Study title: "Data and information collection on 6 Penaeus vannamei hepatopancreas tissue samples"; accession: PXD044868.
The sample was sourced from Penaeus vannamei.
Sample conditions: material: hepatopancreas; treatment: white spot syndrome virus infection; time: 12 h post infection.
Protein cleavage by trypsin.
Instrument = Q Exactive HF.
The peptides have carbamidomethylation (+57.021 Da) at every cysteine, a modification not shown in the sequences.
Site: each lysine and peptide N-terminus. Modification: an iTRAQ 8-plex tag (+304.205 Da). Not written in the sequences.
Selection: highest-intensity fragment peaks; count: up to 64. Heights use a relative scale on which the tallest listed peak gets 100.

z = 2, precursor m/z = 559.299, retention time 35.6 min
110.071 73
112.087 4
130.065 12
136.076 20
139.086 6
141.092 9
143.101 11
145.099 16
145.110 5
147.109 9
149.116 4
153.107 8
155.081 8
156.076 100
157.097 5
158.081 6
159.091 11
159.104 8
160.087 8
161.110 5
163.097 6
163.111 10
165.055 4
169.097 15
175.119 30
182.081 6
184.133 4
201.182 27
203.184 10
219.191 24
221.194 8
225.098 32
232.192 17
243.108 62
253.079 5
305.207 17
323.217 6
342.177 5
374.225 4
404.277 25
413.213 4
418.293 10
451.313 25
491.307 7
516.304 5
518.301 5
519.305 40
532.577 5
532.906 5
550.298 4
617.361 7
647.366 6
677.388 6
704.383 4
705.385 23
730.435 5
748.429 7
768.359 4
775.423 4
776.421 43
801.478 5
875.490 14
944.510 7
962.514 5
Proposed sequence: VDWAVSH
Posterior probability: 99%
Not ruled out: nothing close
Chemical formula: C44[13C]7H76N13[15N]O14 | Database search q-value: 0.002 | Taxon: Penaeus vannamei | Measured neutral mass: 1116.583 Da | Stretches of unproven order: none
Identified fragments:
110.071 73 immonium H
112.087 4 ?
130.065 12 ?
136.076 20 ?
139.086 6 ?
141.092 9 ?
143.101 11 ?
145.099 16 ?
145.110 5 ?
147.109 9 ?
149.116 4 ?
153.107 8 ?
155.081 8 ?
156.076 100 y1
157.097 5 ?
158.081 6 ?
159.091 11 immonium W
159.104 8 ?
160.087 8 ?
161.110 5 ?
163.097 6 ?
163.111 10 ?
165.055 4 ?
169.097 15 ?
175.119 30 ?
182.081 6 ?
184.133 4 ?
201.182 27 ?
203.184 10 ?
219.191 24 ?
221.194 8 ?
225.098 32 y2-18
232.192 17 ?
243.108 62 y2
253.079 5 ?
305.207 17 ?
323.217 6 ?
342.177 5 y3
374.225 4 ?
404.277 25 b1
413.213 4 y4
418.293 10 ?
451.313 25 ?
491.307 7 a2
516.304 5 ?
518.301 5 ?
519.305 40 b2
532.577 5 ?
532.906 5 ?
550.298 4 precursor-18^2
617.361 7 ?
647.366 6 ?
677.388 6 a3
704.383 4 ?
705.385 23 b3
730.435 5 ?
748.429 7 a4
768.359 4 ?
775.423 4 ?
776.421 43 b4
801.478 5 ?
875.490 14 b5
944.510 7 b6-18
962.514 5 b6